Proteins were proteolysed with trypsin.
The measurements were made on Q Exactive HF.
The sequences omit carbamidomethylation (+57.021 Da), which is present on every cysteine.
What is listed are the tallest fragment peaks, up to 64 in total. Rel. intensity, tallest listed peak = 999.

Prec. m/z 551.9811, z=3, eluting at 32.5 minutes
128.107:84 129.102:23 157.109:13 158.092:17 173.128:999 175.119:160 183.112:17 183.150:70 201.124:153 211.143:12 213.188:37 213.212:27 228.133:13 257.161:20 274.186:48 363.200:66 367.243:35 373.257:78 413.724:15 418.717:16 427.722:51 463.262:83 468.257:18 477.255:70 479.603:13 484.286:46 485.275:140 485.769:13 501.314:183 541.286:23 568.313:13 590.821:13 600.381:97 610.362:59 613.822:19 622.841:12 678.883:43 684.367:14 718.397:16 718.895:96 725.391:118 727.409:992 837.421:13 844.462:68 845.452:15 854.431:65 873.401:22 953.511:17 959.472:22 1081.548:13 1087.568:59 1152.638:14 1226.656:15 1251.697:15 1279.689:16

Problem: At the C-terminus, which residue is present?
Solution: Arginine, i.e. R.

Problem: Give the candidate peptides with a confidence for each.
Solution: SIPIRKDDEVQVVR, confident

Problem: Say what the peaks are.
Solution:
ion	m/z
y1-H2O	157.11
y1-NH3	158.09
a2	173.13
y1	175.12
b2-H2O	183.11
internal IP-CO	183.15
b2	201.12
internal IP	211.14
internal VQ	228.13
y2-NH3	257.16
y2	274.19
internal PIR	367.24
y3	373.26
y7-H2O++	413.72
b8++	463.26
y4-NH3	484.29
y12+++	485.28
y4	501.31
b10-H2O++	568.31
y5	600.38
internal PIRKD	610.36
y10-NH3++	613.82
y11++	678.88
y12-H2O++	718.40
y12-NH3++	718.90
internal PIRKDD	725.39
y12++	727.41
y7	844.46
y8	959.47
y9	1087.57
y10-NH3	1226.66